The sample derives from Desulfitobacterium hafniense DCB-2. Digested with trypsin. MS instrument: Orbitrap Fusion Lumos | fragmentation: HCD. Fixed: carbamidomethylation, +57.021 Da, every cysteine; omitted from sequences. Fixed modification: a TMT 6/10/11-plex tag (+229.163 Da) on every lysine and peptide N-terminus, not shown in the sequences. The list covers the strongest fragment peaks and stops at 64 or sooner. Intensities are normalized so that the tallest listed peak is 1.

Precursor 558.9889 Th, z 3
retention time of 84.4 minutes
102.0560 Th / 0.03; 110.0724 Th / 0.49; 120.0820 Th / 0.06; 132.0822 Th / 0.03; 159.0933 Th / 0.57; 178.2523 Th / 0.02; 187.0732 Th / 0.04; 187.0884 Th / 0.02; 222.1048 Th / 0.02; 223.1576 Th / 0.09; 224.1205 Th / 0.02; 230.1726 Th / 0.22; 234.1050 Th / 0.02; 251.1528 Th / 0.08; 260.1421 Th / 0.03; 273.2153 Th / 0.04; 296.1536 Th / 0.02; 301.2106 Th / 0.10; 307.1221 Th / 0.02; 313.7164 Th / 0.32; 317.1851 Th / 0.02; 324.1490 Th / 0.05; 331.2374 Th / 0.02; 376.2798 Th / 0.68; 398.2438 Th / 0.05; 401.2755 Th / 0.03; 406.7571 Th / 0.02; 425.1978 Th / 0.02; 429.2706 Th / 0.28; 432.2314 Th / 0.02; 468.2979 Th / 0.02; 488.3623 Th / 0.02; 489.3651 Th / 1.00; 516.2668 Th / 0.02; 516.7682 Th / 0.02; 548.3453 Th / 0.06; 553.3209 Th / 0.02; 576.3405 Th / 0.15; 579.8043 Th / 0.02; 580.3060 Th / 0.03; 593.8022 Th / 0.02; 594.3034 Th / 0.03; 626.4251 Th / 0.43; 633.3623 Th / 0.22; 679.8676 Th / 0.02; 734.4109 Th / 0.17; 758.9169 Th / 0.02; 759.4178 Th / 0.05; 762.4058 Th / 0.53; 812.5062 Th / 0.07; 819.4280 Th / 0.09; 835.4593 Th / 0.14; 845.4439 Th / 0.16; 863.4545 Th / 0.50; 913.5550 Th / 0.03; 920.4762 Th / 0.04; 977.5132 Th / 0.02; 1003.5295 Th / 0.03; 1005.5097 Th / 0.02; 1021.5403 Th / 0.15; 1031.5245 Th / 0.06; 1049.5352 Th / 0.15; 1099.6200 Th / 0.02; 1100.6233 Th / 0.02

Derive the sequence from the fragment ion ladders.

At charge 3+, a precursor m/z of 558.9889 gives a neutral mass of 1673.945 Da.

y series (read from the C-terminus; start 19.018, water plus a proton):
y1 376.2798: +357.2620 = K(+229.16)
y2 489.3651: +113.0853 = L/I
y3 626.4251: +137.0600 = H
y4 812.5062: +186.0811 = W
y5 913.5550: +101.0488 = T
y? 1099.6200: +186.0650 = a mass that would fit W, or A + D, or E + G
Beyond the last y ion, up to the whole peptide (MH+): 575.33 = a gap of unknown composition

Reading from the N-terminal end, the b series starts at a proton (1.007):
b1 301.2106: +300.2033 = A with the terminal +229.16
b2 429.2706: +128.0600 = Q
b3 576.3405: +147.0699 = F
b4 633.3623: +57.0218 = G
b5 762.4058: +129.0435 = E
b6 863.4545: +101.0487 = T
b7 1049.5352: +186.0807 = W
Mass difference, last b ion to MH+ minus H2O: 607.41 = a gap of unknown composition

The spectrum matches AQFGETWHLK, whose calculated mass is 1673.930 Da. The masses do not tell L from I, so that choice is not read from the ladders.

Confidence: 99%
Interpreted peaks: 376.28 (y1), 489.37 (y2), 626.43 (y3), 313.72 (y3²⁺), 812.51 (y4), 406.76 (y4²⁺), 913.56 (y5), 1099.62 (y7), 301.21 (b1), 429.27 (b2), 576.34 (b3), 633.36 (b4), 762.41 (b5), 863.45 (b6), 1049.54 (b7), 593.80 (b8²⁺), 398.24 (y4-NH3²⁺), 845.44 (b6-H2O), 1031.52 (b7-H2O), 273.22 (a1), 401.28 (a2), 548.35 (a3), 734.41 (a5), 835.46 (a6), 1021.54 (a7), 187.07 (GE internal), 223.16 (HL-CO internal), 251.15 (HL internal), 296.15 (WH-CO internal), 324.15 (WH internal), 425.20 (TWH internal), 102.06 (imm. E), 110.07 (imm. H), 120.08 (imm. F), 159.09 (imm. W), 230.17 (cleaved tag), 594.30 (b8²⁺ M+1), 1100.62 (y7 M+1)